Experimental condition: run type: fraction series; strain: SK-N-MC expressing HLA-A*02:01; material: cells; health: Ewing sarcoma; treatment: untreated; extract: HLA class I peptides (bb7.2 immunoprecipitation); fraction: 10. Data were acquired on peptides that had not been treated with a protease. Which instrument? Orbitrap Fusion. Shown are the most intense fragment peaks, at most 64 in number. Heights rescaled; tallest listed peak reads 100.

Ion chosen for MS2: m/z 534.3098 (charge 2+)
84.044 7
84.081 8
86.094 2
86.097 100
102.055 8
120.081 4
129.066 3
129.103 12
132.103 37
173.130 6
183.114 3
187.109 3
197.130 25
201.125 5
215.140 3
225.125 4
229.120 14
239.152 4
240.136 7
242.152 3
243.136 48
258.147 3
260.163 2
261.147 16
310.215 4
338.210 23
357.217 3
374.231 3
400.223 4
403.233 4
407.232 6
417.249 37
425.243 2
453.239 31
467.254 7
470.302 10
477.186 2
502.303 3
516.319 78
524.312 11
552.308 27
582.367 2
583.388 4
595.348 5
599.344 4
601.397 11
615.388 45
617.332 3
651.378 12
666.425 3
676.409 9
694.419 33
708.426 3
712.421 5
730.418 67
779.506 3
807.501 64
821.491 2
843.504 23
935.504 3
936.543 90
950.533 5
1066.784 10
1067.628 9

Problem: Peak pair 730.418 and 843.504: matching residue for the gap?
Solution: That is a gap of 113.086, so it matches leucine or isoleucine (L/I) (residue mass 113.084).

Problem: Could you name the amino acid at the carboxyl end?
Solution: Leucine or isoleucine [L/I].

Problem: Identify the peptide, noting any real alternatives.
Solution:
1. [-17.0265]-QILDVVREL	99%

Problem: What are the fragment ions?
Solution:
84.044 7 a1
84.081 8 n/a
86.094 2 n/a
86.097 100 immonium L/I
102.055 8 immonium E
120.081 4 n/a
129.066 3 n/a
129.103 12 n/a
132.103 37 y1
173.130 6 n/a
183.114 3 n/a
187.109 3 n/a
197.130 25 a2
201.125 5 int(LD-CO)
215.140 3 n/a
225.125 4 b2
229.120 14 int(LD)
239.152 4 n/a
240.136 7 n/a
242.152 3 n/a
243.136 48 y2-H2O
258.147 3 n/a
260.163 2 n/a
261.147 16 y2
310.215 4 a3
338.210 23 b3
357.217 3 n/a
374.231 3 n/a
400.223 4 y3-NH3
403.233 4 n/a
407.232 6 n/a
417.249 37 y3
425.243 2 a4
453.239 31 b4
467.254 7 n/a
470.302 10 n/a
477.186 2 n/a
502.303 3 n/a
516.319 78 y4
524.312 11 a5
552.308 27 b5
582.367 2 n/a
583.388 4 n/a
595.348 5 n/a
599.344 4 n/a
601.397 11 n/a
615.388 45 y5
617.332 3 n/a
651.378 12 b6
666.425 3 n/a
676.409 9 n/a
694.419 33 n/a
708.426 3 n/a
712.421 5 n/a
730.418 67 y6
779.506 3 n/a
807.501 64 n/a
821.491 2 n/a
843.504 23 y7
935.504 3 n/a
936.543 90 n/a
950.533 5 n/a
1066.784 10 n/a
1067.628 9 n/a

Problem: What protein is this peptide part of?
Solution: Protein zyg-11 homolog B (ZYG11B, Q9C0D3), residues 228 to 236.

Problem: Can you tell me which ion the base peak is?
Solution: Peak at m/z 86.097, assigned immonium L/I: the immonium ion of leucine or isoleucine.